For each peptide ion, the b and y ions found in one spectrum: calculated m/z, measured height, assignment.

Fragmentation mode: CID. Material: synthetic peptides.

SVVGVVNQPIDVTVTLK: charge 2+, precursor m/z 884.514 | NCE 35
343.20 2 b4
361.24 8 y3
442.27 9 b5
460.31 3 y4
541.33 6 b6
561.36 11 y5
614.35 3 y11^2+
655.38 6 b7
660.43 5 y6
713.42 4 y13^2+
741.93 9 y14^2+
775.46 6 y7
783.44 47 b8
791.46 29 y15^2+
841.00 25 y16^2+
985.59 100 y9
993.57 2 b10
1108.60 3 b11
1113.65 21 y10
1207.67 7 b12
1227.69 47 y11
1308.72 2 b13
1326.76 42 y12
1407.78 8 b14
1425.83 2 y13
1482.85 4 y14
1508.83 5 b15
1621.92 4 b16

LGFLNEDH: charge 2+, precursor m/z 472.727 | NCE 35
156.08 5 y1
171.11 11 b2
271.10 12 y2
318.18 41 b3
387.67 81 y6^2+
400.15 13 y3
416.19 4 y7^2+
431.27 16 b4
514.19 100 y4
545.31 4 b5
627.27 74 y5
674.35 3 b6
774.34 43 y6
789.38 4 b7
831.36 41 y7

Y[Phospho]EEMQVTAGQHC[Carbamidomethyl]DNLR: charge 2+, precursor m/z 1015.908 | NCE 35
373.08 10 b2
402.25 16 y3
500.22 2 y8^2+
502.12 8 b3
517.27 5 y4
586.27 3 y10^2+
633.16 7 b4
635.80 2 y11^2+
677.30 27 y5
699.83 10 y12^2+
757.78 2 b12^2+
761.22 10 b5
765.35 25 y13^2+
814.36 43 y6
815.29 23 b13^2+
829.87 24 y14^2+
860.29 19 b6
894.39 1 y15^2+
928.85 1 b15^2+
942.42 7 y7
961.34 9 b7
999.44 73 y8
1032.37 6 b8
1070.48 46 y9
1089.40 3 b9
1171.53 100 y10
1217.45 4 b10
1270.60 34 y11
1354.51 9 b11
1398.65 9 y12
1514.54 3 b12
1629.57 15 b13
1743.61 3 b14
1856.70 6 b15

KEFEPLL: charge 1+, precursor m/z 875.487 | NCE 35
245.19 1 y2
258.14 12 b2
342.24 36 y3
405.21 5 b3
471.28 10 y4
534.26 100 b4
618.35 4 y5
631.31 10 b5
744.39 71 b6
747.39 3 y6

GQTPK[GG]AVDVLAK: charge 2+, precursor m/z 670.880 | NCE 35
218.15 1 y2
287.14 3 b3
331.23 2 y3
430.30 6 y4
479.29 2 y8^2+
527.82 100 y9^2+
545.33 4 y5
578.34 55 y10^2+
626.33 2 b5
642.37 1 y11^2+
644.40 7 y6
697.36 3 b6
715.43 5 y7
796.43 2 b7
911.46 2 b8
957.57 2 y8
1010.53 2 b9
1054.63 24 y9
1123.61 2 b10
1155.67 4 y10
1194.65 2 b11

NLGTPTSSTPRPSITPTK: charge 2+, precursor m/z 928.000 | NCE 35
285.16 2 b3
345.21 13 y3
386.20 7 b4
446.26 5 y4
549.32 1 y10^2+
584.30 2 b6
636.35 6 y12^2+
671.34 3 b7
686.88 1 y13^2+
705.37 2 b14^2+
735.40 100 y14^2+
743.43 11 y7
755.90 2 b15^2+
758.37 1 b8
785.93 10 y15^2+
814.44 57 y16^2+
854.95 4 b17^2+
859.42 2 b9
870.98 17 y17^2+
899.53 4 y8
996.58 32 y9
1097.63 15 y10
1112.57 10 b11
1184.66 12 y11
1271.70 11 y12
1296.65 2 b13
1372.74 4 y13
1409.74 10 b14
1469.80 74 y14
1510.79 25 b15
1570.84 3 y15
1627.86 6 y16

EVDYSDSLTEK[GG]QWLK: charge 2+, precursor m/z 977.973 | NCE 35
344.15 3 b3
446.28 22 y3
507.21 3 b4
574.33 24 y4
580.33 2 y8^2+
594.24 4 b5
623.84 3 y9^2+
681.36 6 y10^2+
691.31 8 b11^2+
709.27 10 b6
724.87 14 y11^2+
796.30 5 b7
806.40 29 y12^2+
816.47 57 y5
848.38 3 b13^2+
863.92 59 y13^2+
904.92 7 b14^2+
909.38 14 b8
913.45 6 y14^2+
945.52 46 y6
1010.43 6 b9
1046.56 100 y7
1139.47 7 b10
1159.65 27 y8
1246.68 48 y9
1361.71 28 y10
1381.61 10 b11
1448.74 36 y11
1509.67 9 b12
1611.80 4 y12
1695.75 7 b13
1726.83 2 y13
1808.83 8 b14

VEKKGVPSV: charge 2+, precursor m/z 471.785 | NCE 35
205.12 9 y2
229.12 29 b2
302.17 86 y3
357.21 5 b3
357.73 45 y7^2+
369.73 7 b7^2+
401.24 4 y4
413.25 100 b8^2+
422.25 73 y8^2+
458.26 2 y5
485.31 4 b4
542.33 5 b5
586.36 17 y6
641.40 89 b6
714.45 77 y7
738.45 8 b7
825.48 5 b8
843.49 10 y8

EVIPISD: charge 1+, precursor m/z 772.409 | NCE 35
342.20 1 b3
431.21 100 y4
439.26 2 b4
544.30 9 y5
552.34 7 b5
639.37 8 b6
643.37 1 y6

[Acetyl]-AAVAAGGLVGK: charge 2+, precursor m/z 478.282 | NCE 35
147.11 6 y1
185.09 13 b2
204.13 58 y2
237.16 2 y5^2+
265.67 2 y6^2+
284.16 47 b3
301.19 2 y7^2+
303.20 33 y3
336.71 5 y8^2+
355.20 55 b4
386.24 19 y9^2+
416.29 20 y4
421.76 36 y10^2+
426.23 92 b5
473.31 24 y5
483.26 6 b6
530.33 88 y6
540.28 15 b7
601.37 54 y7
653.36 48 b8
672.40 78 y8
752.43 100 b9
771.47 9 y9
809.45 17 b10
842.51 4 y10

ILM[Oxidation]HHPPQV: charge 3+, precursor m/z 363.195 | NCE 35
118.09 3 y1
324.67 14 b5^2+
357.69 9 y6^2+
431.21 2 y7^2+
485.75 100 b8^2+
487.75 2 y8^2+